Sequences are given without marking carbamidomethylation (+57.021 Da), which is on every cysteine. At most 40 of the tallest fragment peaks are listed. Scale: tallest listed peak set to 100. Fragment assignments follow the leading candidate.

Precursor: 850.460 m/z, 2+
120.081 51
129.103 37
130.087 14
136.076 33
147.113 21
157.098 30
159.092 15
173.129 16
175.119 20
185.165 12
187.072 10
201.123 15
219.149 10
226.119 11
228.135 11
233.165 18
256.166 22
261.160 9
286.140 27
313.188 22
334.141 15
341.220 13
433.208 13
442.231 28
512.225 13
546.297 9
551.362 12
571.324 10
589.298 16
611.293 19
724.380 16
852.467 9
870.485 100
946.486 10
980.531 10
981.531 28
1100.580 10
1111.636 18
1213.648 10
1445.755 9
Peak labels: 147.113 is y1 +K, 870.485 is y8, 1111.636 is y10 +LQ, 157.098 is b1 +(carb)-I, 256.166 is b2 +V, 313.188 is b3 +G, 442.231 is b4 +E, 589.298 is b5 +F, 130.087 is y1-NH3, 129.103 is a1, 187.072 is internal GE, 226.119 is internal QP, 233.165 is internal FL-CO, 261.160 is internal FL, 286.140 is internal VGE, 334.141 is internal GEF, 433.208 is internal VGEF, 512.225 is internal PGGYH, 611.293 is internal PGGYHV, 120.081 is immonium F, 136.076 is immonium Y
Top hit: (carb)-IVGEFLQPGGYHVLK
Match confidence: 99%
Molecular formula: C80H122N20O21
Theoretical neutral mass: 1698.9093 Da
Intensity explained: 68%
Bonds covered: 7 of 14
Source protein: Squalene monooxygenase (SQLE, Q14534)
Position in protein: 162-176
Order not fixed by the main ion series: L6-Q7, P8-L14

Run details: This one is from Homo sapiens. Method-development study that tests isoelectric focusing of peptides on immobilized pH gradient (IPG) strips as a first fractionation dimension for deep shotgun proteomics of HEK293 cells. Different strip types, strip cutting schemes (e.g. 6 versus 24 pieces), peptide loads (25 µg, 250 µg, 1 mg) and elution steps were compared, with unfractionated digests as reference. Conditions of this sample: run type: fraction series; strain: HEK293; material: cells; dose: 250 µg peptide; fraction: 04. Proteolytic enzyme: trypsin. Note that fragmentation was by HCD.